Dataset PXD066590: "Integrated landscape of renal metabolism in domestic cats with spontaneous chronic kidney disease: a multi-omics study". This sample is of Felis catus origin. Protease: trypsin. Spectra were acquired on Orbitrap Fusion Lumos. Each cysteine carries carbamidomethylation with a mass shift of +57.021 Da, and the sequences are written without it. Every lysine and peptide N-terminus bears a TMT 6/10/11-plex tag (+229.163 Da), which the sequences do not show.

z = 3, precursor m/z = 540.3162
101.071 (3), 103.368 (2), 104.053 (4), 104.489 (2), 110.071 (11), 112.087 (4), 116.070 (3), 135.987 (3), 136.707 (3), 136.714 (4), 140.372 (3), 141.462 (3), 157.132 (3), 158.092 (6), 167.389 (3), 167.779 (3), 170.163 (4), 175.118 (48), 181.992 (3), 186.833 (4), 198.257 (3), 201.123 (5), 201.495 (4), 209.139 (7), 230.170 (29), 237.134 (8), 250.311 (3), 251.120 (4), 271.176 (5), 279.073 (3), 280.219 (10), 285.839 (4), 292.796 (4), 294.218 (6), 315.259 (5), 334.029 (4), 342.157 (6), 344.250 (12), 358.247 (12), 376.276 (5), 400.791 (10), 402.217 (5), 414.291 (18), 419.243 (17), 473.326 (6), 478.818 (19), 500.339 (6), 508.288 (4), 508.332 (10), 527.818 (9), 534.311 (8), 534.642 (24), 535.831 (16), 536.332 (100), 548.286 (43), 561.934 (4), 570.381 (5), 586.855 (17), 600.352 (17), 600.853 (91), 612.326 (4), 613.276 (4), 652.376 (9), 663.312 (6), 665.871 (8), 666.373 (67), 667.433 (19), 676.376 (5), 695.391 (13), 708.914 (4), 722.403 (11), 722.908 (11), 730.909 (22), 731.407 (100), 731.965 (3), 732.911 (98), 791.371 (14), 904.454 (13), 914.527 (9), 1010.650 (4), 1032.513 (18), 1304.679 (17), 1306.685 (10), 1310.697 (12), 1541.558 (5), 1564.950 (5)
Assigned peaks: y1 +R (175.118), y3 +ML (419.243), y4 +E (548.286), y5 +D (663.312), y6 +Q (791.371), y7 +L (904.454), y8 +Q (1032.513), b1²⁺ +K (294.218), b2²⁺ +Q (358.247), b4²⁺ +LQ (478.818), b5²⁺ +D (536.332), b6²⁺ +E (600.853), b7²⁺ +M (666.373), b8²⁺ +L (722.908), y1-NH3 (158.092), y2-NH3 (271.176), y3-NH3 (402.217), b5-NH3²⁺ (527.818), precursor-H2O³⁺ (534.311), precursor-NH3³⁺ (534.642), Q immonium (101.071), M immonium (104.053), R-NH3 immonium (112.087), intact tag (230.170)
Candidate peptides:
1) KQLQDEMLR [0.99]
Chemical formula: C64[13C]8H125N17[15N]2O20S; Calculated monoisotopic mass: 1617.9278 Da; Explained intensity: 48%; Bonds covered: 8 of 8; From protein: Lamin A/C (LMNA, A0ABI7X951); Organism: Felis catus; Precursor neutral mass: 1617.927 Da; Order not fixed by the main ion series: none